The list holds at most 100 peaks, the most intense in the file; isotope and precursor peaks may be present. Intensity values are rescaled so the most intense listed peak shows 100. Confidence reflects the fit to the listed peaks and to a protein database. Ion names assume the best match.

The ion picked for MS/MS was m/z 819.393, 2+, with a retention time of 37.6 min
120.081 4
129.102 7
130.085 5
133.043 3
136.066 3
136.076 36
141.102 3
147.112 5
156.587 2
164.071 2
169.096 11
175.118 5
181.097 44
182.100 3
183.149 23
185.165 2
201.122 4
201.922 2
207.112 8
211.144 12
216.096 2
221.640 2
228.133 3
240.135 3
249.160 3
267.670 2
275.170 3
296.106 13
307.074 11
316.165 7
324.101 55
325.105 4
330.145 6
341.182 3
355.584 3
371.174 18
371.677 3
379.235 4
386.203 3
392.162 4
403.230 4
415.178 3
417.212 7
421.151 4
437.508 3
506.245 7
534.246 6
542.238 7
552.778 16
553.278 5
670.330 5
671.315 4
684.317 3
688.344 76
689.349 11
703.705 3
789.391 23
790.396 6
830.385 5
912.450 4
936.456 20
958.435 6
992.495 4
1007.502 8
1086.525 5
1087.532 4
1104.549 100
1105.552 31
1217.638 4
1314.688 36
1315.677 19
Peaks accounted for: 147.11 (y1), 275.17 (y2), 403.23 (y3), 688.34 (y6), 789.39 (y7), 936.46 (y8), 1007.50 (y9), 1104.55 (y10), 552.78 (y10^2), 1217.64 (y11), 1314.69 (y12), 324.10 (b2), 421.15 (b3), 129.10 (y1-H2O), 130.09 (y1-NH3), 386.20 (y3-NH3), 671.32 (y6-NH3), 684.32 (b6-H2O), 296.11 (a2), 141.10 (int PA-CO), 169.10 (int PA), 183.15 (int PL-CO), 211.14 (int PL), 316.17 (int PAF), 371.17 (int C[Carbamidomethyl]PL), 379.24 (int PLPA), 417.21 (int PAFT), 542.24 (int PGMQQ), 120.08 (imm. F), 133.04 (imm. C(cam)), 136.08 (imm. Y), 325.11 (b2 iso1), 553.28 (y10^2 iso1), 689.35 (y6 iso1), 790.40 (y7 iso1), 1105.55 (y10 iso1)
Candidates, best first:
- YC[Carbamidomethyl]PLPAFTPGMQQK, probability 0.99
PTMs: carbamidomethylation on C2; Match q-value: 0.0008; Source protein: Indolepyruvate oxidoreductase subunit IorA (iorA, E6MF40); Location: 189-202; Stretches of unproven order: Y1-C2, P9-M11

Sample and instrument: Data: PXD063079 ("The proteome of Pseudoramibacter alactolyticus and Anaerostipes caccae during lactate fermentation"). The study's record names Anaerostipes caccae and Pseudoramibacter alactolyticus. Recorded for this sample: material: cells; time: mid-exponential phase. The peptides result from digestion with trypsin. MS2 spectra: HCD, acquired on Q Exactive.